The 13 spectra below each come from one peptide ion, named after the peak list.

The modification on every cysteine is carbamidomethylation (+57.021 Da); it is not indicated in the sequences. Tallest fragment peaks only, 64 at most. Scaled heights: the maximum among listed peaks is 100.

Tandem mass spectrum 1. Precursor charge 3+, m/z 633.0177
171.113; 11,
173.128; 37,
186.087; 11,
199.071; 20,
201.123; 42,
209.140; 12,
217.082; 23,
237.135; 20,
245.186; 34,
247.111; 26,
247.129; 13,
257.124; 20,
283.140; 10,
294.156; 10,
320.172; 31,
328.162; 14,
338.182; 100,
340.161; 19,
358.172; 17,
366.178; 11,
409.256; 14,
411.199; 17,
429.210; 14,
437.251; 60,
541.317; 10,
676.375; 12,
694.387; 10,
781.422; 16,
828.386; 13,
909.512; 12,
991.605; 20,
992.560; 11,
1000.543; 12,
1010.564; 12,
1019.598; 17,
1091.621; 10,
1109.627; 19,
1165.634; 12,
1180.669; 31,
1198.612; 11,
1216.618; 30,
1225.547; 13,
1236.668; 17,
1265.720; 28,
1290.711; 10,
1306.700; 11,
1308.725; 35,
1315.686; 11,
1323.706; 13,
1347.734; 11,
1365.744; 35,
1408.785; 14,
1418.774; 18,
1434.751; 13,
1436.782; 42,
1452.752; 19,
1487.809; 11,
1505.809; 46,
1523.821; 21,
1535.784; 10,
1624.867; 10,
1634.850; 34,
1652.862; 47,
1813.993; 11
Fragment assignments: 245.19 (y2 +IL), 201.12 (b2 +VT), 338.18 (b3 +H), 437.25 (b4 +V), 694.39 (b6 +KE), 781.42 (b7 +S), 909.51 (b8 +K), 1010.56 (b9 +T), 1109.63 (b10 +V), 1180.67 (b11 +A), 1308.73 (b13 +GA), 1365.74 (b14 +G), 1436.78 (b15 +A), 1523.82 (b16 +S), 1652.86 (b17 +E), 1315.69 (y14-NH3), 320.17 (b3-H2O), 676.38 (b6-H2O), 992.56 (b9-H2O), 1091.62 (b10-H2O), 1290.71 (b13-H2O), 1347.73 (b14-H2O), 1418.77 (b15-H2O), 1505.81 (b16-H2O), 1634.85 (b17-H2O), 173.13 (a2), 409.26 (a4), 1408.79 (a15), 1624.87 (a17), 171.11 (VA internal), 186.09 (GAG internal), 199.07 (ES-H2O internal), 209.14 (HV-CO internal), 217.08 (ES internal), 237.14 (HV internal), 257.12 (AGAG internal)
Likeliest peptide: VTHVKESKTVAGAGASEIL
How sure: very strong
Elemental formula: C82H141N23O28; Mass error: -0.2 ppm

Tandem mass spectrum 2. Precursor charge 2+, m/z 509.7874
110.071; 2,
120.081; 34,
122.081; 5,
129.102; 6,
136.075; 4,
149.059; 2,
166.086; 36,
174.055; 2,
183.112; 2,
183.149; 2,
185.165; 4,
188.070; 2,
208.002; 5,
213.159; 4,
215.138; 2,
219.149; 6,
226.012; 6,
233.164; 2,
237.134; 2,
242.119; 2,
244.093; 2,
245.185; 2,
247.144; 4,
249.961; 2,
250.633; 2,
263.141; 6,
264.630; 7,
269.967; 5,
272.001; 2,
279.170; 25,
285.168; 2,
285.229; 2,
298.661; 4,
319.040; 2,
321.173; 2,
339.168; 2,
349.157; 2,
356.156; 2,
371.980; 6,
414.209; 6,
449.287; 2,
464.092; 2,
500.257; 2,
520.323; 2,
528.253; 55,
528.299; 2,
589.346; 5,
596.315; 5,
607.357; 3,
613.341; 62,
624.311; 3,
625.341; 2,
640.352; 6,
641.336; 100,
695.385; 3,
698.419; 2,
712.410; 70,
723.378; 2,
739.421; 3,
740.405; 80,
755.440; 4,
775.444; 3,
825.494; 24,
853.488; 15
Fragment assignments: 166.09 (y1 +F), 279.17 (y2 +L), 285.17 (b2 +RQ), 414.21 (b3 +E), 528.25 (b4 +N), 264.63 (b4++), 641.34 (b5 +I), 321.17 (b5++), 740.41 (b6 +V), 853.49 (b7 +L), 624.31 (b5-NH3), 723.38 (b6-NH3), 500.26 (a4), 613.34 (a5), 712.41 (a6), 825.49 (a7), 185.17 (IV-CO internal), 213.16 (IV internal), 244.09 (EN internal), 120.08 (imm(F))
Likeliest peptide: RQENIVLF
How sure: very strong
Elemental formula: C46H75N13O13; Mass error: -0.5 ppm

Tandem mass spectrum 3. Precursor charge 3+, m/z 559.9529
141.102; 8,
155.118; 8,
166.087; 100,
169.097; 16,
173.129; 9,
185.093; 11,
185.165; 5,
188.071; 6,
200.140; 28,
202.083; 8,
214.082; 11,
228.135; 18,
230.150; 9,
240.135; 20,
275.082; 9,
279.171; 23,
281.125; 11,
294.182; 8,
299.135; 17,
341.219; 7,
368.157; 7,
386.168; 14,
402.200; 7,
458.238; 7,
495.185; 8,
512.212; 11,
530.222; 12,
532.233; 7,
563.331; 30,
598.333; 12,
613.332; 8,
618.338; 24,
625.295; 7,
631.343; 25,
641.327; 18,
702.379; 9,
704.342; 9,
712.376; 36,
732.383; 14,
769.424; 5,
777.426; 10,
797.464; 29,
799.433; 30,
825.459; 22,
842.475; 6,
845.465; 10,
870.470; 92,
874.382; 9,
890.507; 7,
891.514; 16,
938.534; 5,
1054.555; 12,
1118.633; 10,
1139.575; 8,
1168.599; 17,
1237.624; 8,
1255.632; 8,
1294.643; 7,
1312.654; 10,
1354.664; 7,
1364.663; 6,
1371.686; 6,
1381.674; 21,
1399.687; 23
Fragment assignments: 166.09 (y1 +F), 279.17 (y2 +L), 230.15 (b2 +TK), 631.34 (b6), 799.43 (b8 +PA), 870.47 (b9 +A), 1054.56 (b11 +PS), 1168.60 (b12 +N), 1255.63 (b13 +S), 1312.65 (b14 +G), 1399.69 (b15 +S), 341.22 (b3-NH3), 613.33 (b6-H2O), 1237.62 (b13-H2O), 1294.64 (b14-H2O), 1381.67 (b15-H2O), 842.48 (a9), 1371.69 (a15), 141.10 (AP-CO internal), 169.10 (AP internal), 185.09 (PS internal), 202.08 (SN internal), 240.14 (APA internal), 281.13 (PSN-H2O internal), 299.14 (PSN internal), 386.17 (PSNS internal), 402.20 (KSDA internal), 530.22 (PSNSGS internal)
Likeliest peptide: TKKSDAPAAPSNSGSLF
How sure: very strong
Elemental formula: C72H116N20O26; Mass error: -0.1 ppm

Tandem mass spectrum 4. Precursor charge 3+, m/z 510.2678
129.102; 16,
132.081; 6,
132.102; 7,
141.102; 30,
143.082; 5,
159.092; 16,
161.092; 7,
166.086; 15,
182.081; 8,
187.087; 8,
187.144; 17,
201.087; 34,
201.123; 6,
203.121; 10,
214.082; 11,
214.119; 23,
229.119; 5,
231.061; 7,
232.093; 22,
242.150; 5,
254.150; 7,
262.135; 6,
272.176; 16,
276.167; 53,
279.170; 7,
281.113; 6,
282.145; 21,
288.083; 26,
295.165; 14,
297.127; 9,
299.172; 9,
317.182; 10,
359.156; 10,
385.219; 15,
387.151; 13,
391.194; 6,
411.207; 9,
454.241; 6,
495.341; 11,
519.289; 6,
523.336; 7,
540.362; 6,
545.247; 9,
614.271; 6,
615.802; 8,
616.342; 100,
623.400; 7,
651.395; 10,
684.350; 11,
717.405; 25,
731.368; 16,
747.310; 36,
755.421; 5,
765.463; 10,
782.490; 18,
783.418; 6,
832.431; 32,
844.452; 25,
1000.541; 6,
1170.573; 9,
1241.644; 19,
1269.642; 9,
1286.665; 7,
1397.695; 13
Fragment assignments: 132.10 (y1 +L), 782.49 (y7), 385.22 (b3 +RVE), 545.25 (b4 +C), 747.31 (b6 +SD), 1170.57 (b10), 1269.64 (b11 +V), 1397.70 (b12 +Q), 242.15 (y2-H2O), 765.46 (y7-NH3), 614.27 (b5-H2O), 1241.64 (a11)
Likeliest peptide: RVECSDPIRGVQL
How sure: strong
Elemental formula: C63H109N21O21S; Mass error: -0.8 ppm

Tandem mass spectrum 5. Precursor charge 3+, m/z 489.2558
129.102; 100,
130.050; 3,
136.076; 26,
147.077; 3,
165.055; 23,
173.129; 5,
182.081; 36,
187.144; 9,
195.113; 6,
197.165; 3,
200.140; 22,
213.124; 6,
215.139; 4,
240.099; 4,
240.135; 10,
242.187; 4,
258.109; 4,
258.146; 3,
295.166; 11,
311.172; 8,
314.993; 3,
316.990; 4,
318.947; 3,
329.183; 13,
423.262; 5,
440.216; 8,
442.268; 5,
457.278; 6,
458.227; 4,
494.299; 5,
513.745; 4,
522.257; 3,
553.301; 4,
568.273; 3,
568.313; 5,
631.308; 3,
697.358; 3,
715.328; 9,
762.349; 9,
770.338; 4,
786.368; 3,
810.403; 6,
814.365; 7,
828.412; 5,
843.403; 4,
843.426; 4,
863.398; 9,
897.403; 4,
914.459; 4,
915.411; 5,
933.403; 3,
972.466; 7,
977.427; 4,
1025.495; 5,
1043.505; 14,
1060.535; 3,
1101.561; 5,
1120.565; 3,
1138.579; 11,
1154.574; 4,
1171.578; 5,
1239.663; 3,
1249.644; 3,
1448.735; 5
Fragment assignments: 182.08 (y1 +Y), 295.17 (y2 +L), 423.26 (y3 +K), 494.30 (y4 +A), 258.15 (b2 +KE), 329.18 (b3 +A), 457.28 (b4 +K), 843.43 (b7 +EQE), 972.47 (b8 +E), 1043.51 (b9 +A), 522.26 (b9++), 1120.57 (y9-NH3), 240.14 (b2-H2O), 311.17 (b3-H2O), 568.31 (b5-H2O), 697.36 (b6-NH3), 1025.50 (b9-H2O), 513.75 (b9-NH3++), 1154.57 (b10-NH3), 442.27 (EAKL internal), 458.23 (EAKE internal), 136.08 (imm(Y))
Likeliest peptide: KEAKEQEEAKLY
How sure: very strong
Elemental formula: C64H104N16O23; Mass error: -0.3 ppm

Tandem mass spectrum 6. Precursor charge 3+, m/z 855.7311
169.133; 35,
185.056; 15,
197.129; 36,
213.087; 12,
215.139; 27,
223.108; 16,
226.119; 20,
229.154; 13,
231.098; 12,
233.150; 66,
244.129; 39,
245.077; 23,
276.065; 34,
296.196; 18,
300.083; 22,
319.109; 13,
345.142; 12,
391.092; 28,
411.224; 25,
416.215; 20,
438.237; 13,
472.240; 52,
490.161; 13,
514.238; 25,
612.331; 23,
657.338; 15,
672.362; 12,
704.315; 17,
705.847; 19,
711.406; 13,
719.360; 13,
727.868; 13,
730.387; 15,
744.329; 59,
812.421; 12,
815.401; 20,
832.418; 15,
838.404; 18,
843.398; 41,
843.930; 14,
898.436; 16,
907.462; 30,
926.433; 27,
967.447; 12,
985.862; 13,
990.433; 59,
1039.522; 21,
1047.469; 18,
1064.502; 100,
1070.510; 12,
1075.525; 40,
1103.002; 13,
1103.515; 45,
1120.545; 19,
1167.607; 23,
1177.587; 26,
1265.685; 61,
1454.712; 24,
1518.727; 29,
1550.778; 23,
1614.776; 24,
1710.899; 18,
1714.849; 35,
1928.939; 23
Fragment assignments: 233.15 (y2 +TL), 1047.47 (y9), 514.24 (b4), 744.33 (b6 +TE), 843.40 (b7 +V), 990.43 (b8 +M[+15.9949]), 1103.52 (b9 +I), 1518.73 (b13), 1714.85 (b15 +PV), 907.46 (b16++ +V), 1928.94 (b17 +D), 215.14 (y2-H2O), 967.45 (y17-NH3++), 926.43 (b8-CH4SO), 1039.52 (b9-CH4SO), 1167.61 (b10-CH4SO), 815.40 (a7), 1075.53 (a9), 296.20 (PVV internal), 391.09 (DCD internal), 411.22 (PVVD internal), 416.22 (KTGE internal), 490.16 (VDCD internal)
Likeliest peptide: QRNDTEVM[+15.9949]IKTGEPVVDCDETL
How sure: strong
Elemental formula: C104H173N29O42S2; Mass error: -0.8 ppm

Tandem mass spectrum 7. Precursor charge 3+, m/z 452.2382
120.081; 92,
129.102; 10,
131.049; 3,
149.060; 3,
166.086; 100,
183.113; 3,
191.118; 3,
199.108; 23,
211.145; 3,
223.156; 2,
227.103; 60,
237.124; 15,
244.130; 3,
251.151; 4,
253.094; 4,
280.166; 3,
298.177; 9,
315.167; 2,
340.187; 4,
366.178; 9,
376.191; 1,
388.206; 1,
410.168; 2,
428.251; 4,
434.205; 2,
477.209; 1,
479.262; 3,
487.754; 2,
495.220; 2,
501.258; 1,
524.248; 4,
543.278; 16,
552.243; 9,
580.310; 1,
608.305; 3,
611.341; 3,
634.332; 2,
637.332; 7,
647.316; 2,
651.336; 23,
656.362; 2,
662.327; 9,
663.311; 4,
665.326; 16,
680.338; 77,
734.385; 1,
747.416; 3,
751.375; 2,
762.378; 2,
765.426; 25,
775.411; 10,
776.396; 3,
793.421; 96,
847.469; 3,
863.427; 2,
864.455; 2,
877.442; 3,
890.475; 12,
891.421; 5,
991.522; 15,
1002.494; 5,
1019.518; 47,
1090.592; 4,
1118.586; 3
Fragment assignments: 166.09 (y1 +F), 237.12 (y2 +A), 315.17 (b3 +KGE), 428.25 (b4 +L), 543.28 (b5 +D), 680.34 (b6 +H), 793.42 (b7 +L), 890.48 (b8 +P), 1019.52 (b9 +E), 1118.59 (b10 +V), 662.33 (b6-H2O), 663.31 (b6-NH3), 775.41 (b7-H2O), 776.40 (b7-NH3), 388.21 (b7-H2O++), 1002.49 (b9-NH3), 501.26 (b9-H2O++), 765.43 (a7), 991.52 (a9), 1090.59 (a10), 199.11 (PE-CO internal), 211.15 (LP internal), 223.16 (HL-CO internal), 227.10 (PE internal), 251.15 (HL internal), 253.09 (DH internal), 340.19 (LPE internal), 366.18 (LDH internal), 479.26 (LDHL internal), 495.22 (ELDH internal), 120.08 (imm(F))
Likeliest peptide: KGELDHLPEVAF
How sure: very strong
Elemental formula: C62H95N15O19; Mass error: -0.1 ppm

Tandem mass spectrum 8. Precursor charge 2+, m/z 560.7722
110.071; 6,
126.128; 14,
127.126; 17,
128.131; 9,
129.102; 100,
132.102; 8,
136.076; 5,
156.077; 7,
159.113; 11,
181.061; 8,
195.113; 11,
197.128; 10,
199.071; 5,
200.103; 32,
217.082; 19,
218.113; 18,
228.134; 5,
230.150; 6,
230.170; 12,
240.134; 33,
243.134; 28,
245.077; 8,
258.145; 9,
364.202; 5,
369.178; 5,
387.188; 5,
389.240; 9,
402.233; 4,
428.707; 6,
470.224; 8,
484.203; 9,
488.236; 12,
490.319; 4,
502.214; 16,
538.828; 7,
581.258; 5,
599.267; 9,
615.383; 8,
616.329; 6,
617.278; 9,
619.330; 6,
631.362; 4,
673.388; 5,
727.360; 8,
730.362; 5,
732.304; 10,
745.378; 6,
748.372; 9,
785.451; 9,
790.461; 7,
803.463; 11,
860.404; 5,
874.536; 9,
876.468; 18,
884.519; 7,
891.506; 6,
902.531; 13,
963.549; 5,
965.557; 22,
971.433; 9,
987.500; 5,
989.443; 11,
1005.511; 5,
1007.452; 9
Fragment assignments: 132.10 (y1 +L), 389.24 (y3 +KE), 619.33 (y5 +TE), 748.37 (y6 +E), 876.47 (y7 +K), 1005.51 (y8 +E), 245.08 (b2 +DE), 502.21 (b4 +KE), 732.30 (b6 +TE), 860.40 (b7 +K), 989.44 (b8 +E), 243.13 (y2-H2O), 730.36 (y6-H2O), 987.50 (y8-H2O), 484.20 (b4-H2O), 971.43 (b8-H2O), 217.08 (a2), 369.18 (EKE-H2O internal), 387.19 (EKE internal), 488.24 (EKET internal)
Likeliest peptide: DEKETEKEL
How sure: very strong
Elemental formula: C46H77N11O21; Mass error: +0.3 ppm

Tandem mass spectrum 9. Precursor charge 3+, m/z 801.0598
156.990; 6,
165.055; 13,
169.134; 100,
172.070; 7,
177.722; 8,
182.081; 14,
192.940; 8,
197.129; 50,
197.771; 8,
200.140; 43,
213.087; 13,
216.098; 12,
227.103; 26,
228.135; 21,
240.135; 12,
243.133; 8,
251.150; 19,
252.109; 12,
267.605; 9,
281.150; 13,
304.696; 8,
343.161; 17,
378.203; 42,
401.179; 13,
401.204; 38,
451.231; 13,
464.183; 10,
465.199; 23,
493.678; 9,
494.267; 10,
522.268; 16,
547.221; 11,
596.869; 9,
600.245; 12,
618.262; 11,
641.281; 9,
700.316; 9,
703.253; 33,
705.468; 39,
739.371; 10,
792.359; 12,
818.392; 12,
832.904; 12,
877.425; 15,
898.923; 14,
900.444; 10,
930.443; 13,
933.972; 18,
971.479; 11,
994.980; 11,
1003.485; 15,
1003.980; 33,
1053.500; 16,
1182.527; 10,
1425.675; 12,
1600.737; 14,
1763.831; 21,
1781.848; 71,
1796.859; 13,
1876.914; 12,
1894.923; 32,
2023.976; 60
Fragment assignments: 182.08 (y1 +Y), 281.15 (y2 +V), 378.20 (y3 +P), 228.14 (b2 +NL), 343.16 (b3 +D), 971.48 (b8), 1781.85 (b16), 1894.92 (b17 +L), 2023.98 (b18 +E), 818.39 (b15-NH3++), 1763.83 (b16-H2O), 1876.91 (b17-H2O), 1003.49 (b18-H2O++), 1003.98 (b18-NH3++), 200.14 (a2), 216.10 (GGT internal), 401.20 (GTEL internal)
Likeliest peptide: NLDQKKDEKHNSGGTELEPVY
How sure: strong
Elemental formula: C102H161N29O38; Mass error: +0.8 ppm

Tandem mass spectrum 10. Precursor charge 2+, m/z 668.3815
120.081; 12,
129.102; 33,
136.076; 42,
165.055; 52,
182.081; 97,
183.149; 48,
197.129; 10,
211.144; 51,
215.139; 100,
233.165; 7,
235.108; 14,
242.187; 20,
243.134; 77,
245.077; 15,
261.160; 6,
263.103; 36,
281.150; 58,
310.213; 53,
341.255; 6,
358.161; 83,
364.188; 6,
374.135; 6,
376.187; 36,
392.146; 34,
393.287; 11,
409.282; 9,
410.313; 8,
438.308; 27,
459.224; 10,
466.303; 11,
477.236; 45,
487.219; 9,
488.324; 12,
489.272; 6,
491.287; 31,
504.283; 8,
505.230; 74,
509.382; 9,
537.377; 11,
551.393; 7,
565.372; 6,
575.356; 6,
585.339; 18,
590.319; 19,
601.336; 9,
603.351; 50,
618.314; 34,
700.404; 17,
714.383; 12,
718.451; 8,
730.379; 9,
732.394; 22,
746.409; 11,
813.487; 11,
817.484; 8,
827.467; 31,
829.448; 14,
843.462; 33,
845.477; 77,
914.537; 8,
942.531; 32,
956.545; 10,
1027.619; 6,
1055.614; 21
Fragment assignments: 182.08 (y1 +Y), 281.15 (y2 +V), 491.29 (y4 +PI), 718.45 (y6 +KV), 243.13 (b2 +IE), 358.16 (b3 +D), 505.23 (b4 +F), 618.31 (b5 +I), 746.41 (b6 +K), 845.48 (b7 +V), 942.53 (b8 +P), 1055.61 (b9 +I), 487.22 (b4-H2O), 827.47 (b7-H2O), 215.14 (a2), 477.24 (a4), 590.32 (a5), 817.48 (a7), 914.54 (a8), 1027.62 (a9), 183.15 (PI-CO internal), 197.13 (VP internal), 211.14 (PI internal), 233.17 (FI-CO internal), 235.11 (DF-CO internal), 242.19 (IK internal), 245.08 (ED internal), 261.16 (FI internal), 263.10 (DF internal), 310.21 (VPI internal), 341.26 (IKV internal), 374.14 (EDF-H2O internal), 376.19 (DFI internal), 392.15 (EDF internal), 409.28 (VPIV internal), 438.31 (IKVP internal), 488.32 (FIKV internal), 504.28 (DFIK internal), 120.08 (imm(F)), 136.08 (imm(Y))
Likeliest peptide: IEDFIKVPIVY
How sure: very strong
Elemental formula: C66H102N12O17; Mass error: -0.1 ppm

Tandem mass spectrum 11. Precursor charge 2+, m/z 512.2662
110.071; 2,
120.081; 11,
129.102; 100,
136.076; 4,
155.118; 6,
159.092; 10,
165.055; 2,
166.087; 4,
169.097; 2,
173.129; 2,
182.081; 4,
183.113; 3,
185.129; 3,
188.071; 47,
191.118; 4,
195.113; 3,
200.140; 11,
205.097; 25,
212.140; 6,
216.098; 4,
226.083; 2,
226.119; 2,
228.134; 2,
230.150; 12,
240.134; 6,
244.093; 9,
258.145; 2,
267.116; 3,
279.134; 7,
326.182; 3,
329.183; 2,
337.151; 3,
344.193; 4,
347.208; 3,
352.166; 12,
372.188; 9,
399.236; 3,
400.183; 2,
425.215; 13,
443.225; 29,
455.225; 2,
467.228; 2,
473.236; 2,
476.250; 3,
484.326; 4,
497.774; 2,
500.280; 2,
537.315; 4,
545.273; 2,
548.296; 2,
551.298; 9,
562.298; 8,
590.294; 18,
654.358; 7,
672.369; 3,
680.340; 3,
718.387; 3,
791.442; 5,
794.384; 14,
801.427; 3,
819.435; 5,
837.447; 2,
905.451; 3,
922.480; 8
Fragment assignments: 205.10 (y1 +W), 352.17 (y2 +F), 551.30 (y4 +KA), 680.34 (y5 +E), 794.38 (y6 +N), 922.48 (y7 +K), 230.15 (b2 +TK), 344.19 (b3 +N), 473.24 (b4 +E), 672.37 (b6 +KA), 819.44 (b7 +F), 905.45 (y7-NH3), 212.14 (b2-H2O), 326.18 (b3-H2O), 455.23 (b4-H2O), 654.36 (b6-H2O), 801.43 (b7-H2O), 791.44 (a7), 329.18 (EKA internal), 347.21 (KAF internal), 372.19 (KNE internal), 443.23 (NEKA internal), 476.25 (EKAF internal), 500.28 (KNEK internal), 120.08 (imm(F)), 159.09 (imm(W))
Likeliest peptide: TKNEKAFW
How sure: very strong
Elemental formula: C48H70N12O13; Mass error: -0.7 ppm

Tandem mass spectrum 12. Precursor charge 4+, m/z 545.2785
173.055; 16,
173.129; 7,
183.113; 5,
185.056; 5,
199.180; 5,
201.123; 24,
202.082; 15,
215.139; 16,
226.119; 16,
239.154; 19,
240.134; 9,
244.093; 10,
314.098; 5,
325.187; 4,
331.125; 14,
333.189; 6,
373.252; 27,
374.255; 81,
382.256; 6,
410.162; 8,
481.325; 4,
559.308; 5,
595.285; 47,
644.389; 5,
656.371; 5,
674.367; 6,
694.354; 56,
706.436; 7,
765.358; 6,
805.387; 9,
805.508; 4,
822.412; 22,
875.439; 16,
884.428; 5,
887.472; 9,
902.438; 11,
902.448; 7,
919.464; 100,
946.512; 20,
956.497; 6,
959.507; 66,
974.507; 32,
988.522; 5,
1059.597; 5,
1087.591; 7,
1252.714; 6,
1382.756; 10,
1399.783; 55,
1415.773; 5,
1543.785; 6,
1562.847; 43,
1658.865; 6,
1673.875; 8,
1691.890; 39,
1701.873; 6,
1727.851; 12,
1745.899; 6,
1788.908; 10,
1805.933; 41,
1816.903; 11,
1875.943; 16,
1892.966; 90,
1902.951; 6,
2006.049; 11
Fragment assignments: 595.29 (y5), 694.35 (y6 +V), 822.41 (y7 +Q), 919.46 (y8 +P), 1399.78 (y12), 1562.85 (y13 +Y), 1691.89 (y14 +E), 1805.93 (y15 +N), 1892.97 (y16 +S), 2006.05 (y17 +L), 173.06 (b2 +GD), 805.39 (y7-NH3), 902.44 (y8-NH3), 1382.76 (y12-NH3), 1673.88 (y14-H2O), 1788.91 (y15-NH3), 1875.94 (y16-NH3), 173.13 (LS-CO internal), 183.11 (LS-H2O internal), 201.12 (LS internal), 202.08 (SN internal), 226.12 (PQ internal), 244.09 (NE internal), 325.19 (VPQ internal), 331.13 (SNE internal), 382.26 (PRK internal), 481.33 (PRKV internal), 706.44 (PRKVPQ internal)
Likeliest peptide: GDLSNEYPRKVPQVDGTRF
How sure: very strong
Elemental formula: C95H148N28O31; Mass error: -0.8 ppm

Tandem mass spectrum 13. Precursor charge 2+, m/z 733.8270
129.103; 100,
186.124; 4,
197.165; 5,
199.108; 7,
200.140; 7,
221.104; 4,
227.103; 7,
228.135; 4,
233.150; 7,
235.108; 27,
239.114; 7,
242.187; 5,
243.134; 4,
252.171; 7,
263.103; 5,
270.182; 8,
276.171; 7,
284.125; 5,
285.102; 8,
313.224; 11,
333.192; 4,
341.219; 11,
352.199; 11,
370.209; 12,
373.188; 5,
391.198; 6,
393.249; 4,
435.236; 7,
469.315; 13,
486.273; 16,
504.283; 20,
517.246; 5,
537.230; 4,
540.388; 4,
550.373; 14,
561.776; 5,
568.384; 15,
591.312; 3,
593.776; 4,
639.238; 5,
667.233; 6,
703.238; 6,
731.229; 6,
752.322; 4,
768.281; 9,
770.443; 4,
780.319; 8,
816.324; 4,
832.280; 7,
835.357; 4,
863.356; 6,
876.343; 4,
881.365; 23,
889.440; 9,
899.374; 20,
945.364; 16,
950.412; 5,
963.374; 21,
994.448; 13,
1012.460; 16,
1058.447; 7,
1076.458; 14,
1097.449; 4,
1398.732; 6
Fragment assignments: 233.15 (y2 +TL), 370.21 (y3 +H), 517.25 (y4 +M[+15.9949]), 876.34 (y7 +DED), 963.37 (y8 +S), 1076.46 (y9 +L), 263.10 (b2 +DF), 391.20 (b3 +K), 504.28 (b4 +L), 591.31 (b5 +S), 950.41 (b8 +DED), 1097.45 (b9 +M[+15.9949]), 352.20 (y3-H2O), 899.37 (y8-CH4SO), 945.36 (y8-H2O), 1012.46 (y9-CH4SO), 1058.45 (y9-H2O), 593.78 (y10-H2O++), 373.19 (b3-H2O), 486.27 (b4-H2O), 235.11 (a2)
Likeliest peptide: DFKLSDEDM[+15.9949]HTL
How sure: very strong
Elemental formula: C62H95N15O24S; Mass error: -0.0 ppm

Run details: Organism(s): Caenorhabditis elegans. The digest was prepared with chymotrypsin.